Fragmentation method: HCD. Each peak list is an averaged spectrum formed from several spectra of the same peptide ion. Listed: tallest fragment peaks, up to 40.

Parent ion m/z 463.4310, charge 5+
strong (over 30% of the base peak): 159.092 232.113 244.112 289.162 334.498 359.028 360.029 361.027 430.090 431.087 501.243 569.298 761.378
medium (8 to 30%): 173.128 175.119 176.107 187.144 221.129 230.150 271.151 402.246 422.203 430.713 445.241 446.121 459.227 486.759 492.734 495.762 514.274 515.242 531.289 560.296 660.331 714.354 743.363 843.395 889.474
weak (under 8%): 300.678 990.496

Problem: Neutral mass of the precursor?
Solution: The neutral mass is 2312.119 Da, from (m/z − 1.00728) × 5.

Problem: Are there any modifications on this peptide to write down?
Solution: No.

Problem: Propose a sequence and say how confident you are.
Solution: NRKDAEEWFFTKTEELNR
Est. probability: 99%

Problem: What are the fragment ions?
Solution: 761.38 y6+ | 159.09 Imm-W | 569.30 y9++ | 289.16 y2+ | 402.25 y3+ | 660.33 y5+ | 175.12 y1+ | 495.76 y8++ | 889.47 y7+ | 230.15 int. TK | 843.40 b7+ | 743.36 y6-H2O+ | 531.29 y4+ | 445.24 y7++ | 714.35 b6+ | 515.24 b8++ | 422.20 b7++ | 486.76 y8-H2O++ | 514.27 b4+ | 560.30 y9-H2O++ | 271.15 b2+

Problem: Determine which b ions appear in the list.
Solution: b2, b4, b6, b7 and b8.

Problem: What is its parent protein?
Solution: Keratin, type I cytoskeletal 14 (KRT14, P02533), residues 298 to 315.